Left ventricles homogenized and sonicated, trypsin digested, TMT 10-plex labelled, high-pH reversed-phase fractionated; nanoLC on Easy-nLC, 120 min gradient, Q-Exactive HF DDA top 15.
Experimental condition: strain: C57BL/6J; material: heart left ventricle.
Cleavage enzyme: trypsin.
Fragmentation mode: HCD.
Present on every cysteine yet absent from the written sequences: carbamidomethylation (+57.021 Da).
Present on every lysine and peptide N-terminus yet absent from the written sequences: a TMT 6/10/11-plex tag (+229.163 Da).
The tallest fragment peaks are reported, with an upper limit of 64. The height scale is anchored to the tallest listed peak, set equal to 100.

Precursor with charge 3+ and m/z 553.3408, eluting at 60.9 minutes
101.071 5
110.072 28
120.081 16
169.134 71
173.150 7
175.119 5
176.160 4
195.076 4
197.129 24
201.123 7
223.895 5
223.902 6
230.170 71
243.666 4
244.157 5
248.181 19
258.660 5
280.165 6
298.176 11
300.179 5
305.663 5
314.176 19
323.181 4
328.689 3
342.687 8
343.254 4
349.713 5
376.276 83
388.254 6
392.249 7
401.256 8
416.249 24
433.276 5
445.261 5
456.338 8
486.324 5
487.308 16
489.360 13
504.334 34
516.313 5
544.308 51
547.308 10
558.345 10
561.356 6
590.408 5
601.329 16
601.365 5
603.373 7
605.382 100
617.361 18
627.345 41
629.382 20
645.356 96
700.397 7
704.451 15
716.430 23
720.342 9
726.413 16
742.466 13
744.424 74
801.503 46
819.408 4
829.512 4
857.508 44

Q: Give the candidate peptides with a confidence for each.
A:
1. WQTVLPVTQK 0.99

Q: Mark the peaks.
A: 101.071 = Imm-Q; 169.134 = int PV-CO; 197.129 = int PV; 201.123 = int TV; 230.170 = tag ion; 244.157 = y2-NH3++; 280.165 = int PVT-H2O; 298.176 = int PVT; 376.276 = y1+; 388.254 = a1+; 392.249 = y5-H2O++; 401.256 = y5++; 416.249 = b1+; 486.324 = y2-H2O+; 487.308 = y2-NH3+; 504.334 = y2+; 516.313 = a2+; 544.308 = b2+; 605.382 = y3+; 617.361 = a3+; 627.345 = b3-H2O+; 645.356 = b3+; 704.451 = y4+; 716.430 = a4+; 726.413 = b4-H2O+; 744.424 = b4+; 801.503 = y5+; 829.512 = a5+; 857.508 = b5+

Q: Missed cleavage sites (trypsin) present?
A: No site was missed.

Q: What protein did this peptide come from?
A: Tetratricopeptide repeat protein 38 (Ttc38, A3KMP2), residues 309 to 318.

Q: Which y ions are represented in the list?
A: y1, y2, y3, y4 and y5.